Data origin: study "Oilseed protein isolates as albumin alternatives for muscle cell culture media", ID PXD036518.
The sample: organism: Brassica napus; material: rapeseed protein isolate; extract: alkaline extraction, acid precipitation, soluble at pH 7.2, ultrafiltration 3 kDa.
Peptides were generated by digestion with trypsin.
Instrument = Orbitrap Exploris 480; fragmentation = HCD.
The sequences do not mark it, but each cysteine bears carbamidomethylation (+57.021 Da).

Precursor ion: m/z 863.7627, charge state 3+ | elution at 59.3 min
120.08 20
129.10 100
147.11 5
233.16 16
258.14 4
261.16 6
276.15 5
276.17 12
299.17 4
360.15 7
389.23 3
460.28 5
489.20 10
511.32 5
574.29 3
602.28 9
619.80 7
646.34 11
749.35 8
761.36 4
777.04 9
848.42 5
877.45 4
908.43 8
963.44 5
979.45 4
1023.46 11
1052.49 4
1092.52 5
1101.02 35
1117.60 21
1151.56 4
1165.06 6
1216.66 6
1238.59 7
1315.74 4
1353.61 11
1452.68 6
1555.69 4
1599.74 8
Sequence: LFKPFDELFVDSKDFDGEALEK (confidence 0.99)
PTMs: none; Explained intensity: 85%; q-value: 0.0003; Measured neutral mass: 2588.266 Da
Ions assigned:
120.08 20 Imm-F
129.10 100 y1-H2O
147.11 5 y1
233.16 16 a2
258.14 4 y2-H2O
261.16 6 b2
276.15 5 y2
276.17 12 int. FK
299.17 4 ?
360.15 7 int. PFD
389.23 3 y3
460.28 5 y4
489.20 10 int. PFDE
511.32 5 ?
574.29 3 ?
602.28 9 int. PFDEL
619.80 7 y11 2+
646.34 11 y6
749.35 8 int. PFDELF
761.36 4 y7
777.04 9 y20 3+
848.42 5 ?
877.45 4 b7
908.43 8 y8
963.44 5 ?
979.45 4 ?
1023.46 11 y9
1052.49 4 y18 2+
1092.52 5 b19-NH3 2+
1101.02 35 b19 2+
1117.60 21 ?
1151.56 4 y10
1165.06 6 y20 2+
1216.66 6 ?
1238.59 7 y11
1315.74 4 ?
1353.61 11 y12
1452.68 6 y13
1555.69 4 ?
1599.74 8 y14